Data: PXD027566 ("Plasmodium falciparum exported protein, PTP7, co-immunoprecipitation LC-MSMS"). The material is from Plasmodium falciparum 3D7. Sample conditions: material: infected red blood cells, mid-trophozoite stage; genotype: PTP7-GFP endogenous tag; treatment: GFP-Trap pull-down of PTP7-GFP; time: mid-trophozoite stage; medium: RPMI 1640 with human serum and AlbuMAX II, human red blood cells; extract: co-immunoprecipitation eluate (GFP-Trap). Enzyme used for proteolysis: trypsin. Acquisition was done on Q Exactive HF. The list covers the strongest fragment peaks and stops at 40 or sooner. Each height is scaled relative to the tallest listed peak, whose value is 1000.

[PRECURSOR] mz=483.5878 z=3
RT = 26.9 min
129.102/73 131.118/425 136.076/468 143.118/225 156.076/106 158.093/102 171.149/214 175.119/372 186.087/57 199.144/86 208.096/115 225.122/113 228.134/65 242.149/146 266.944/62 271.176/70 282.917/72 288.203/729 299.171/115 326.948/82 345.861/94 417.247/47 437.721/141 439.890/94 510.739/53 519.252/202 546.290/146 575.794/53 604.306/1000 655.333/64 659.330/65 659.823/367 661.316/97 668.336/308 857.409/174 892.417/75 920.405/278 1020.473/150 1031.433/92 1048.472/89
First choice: LQGIYGRDEEIR
Estimated probability: 0.99
Close rivals: -
Molecular formula: C62H101N19O21 | Error: -0.3 ppm | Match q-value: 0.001 | Organism: Plasmodium falciparum | Neutral mass: 1447.742 Da
Interpreted peaks:
* 604.306 = y10^2
* 288.203 = y2
* 136.076 = immonium Y
* 175.119 = y1
* 659.823 = y11-NH3^2
* 668.336 = y11^2
* 519.252 = y8^2
* 857.409 = y7-NH3
* 1020.473 = y8-NH3
* 242.149 = b2
* 546.290 = y4
* 437.721 = y7^2
* 299.171 = b3
* 225.122 = b2-NH3
* 158.093 = y1-NH3
* 661.316 = y5
* 271.176 = a3
* 659.330 = y11-H2O^2
* 186.087 = QG internal
* 510.739 = y8-NH3^2
* 575.794 = y9^2
* 417.247 = y3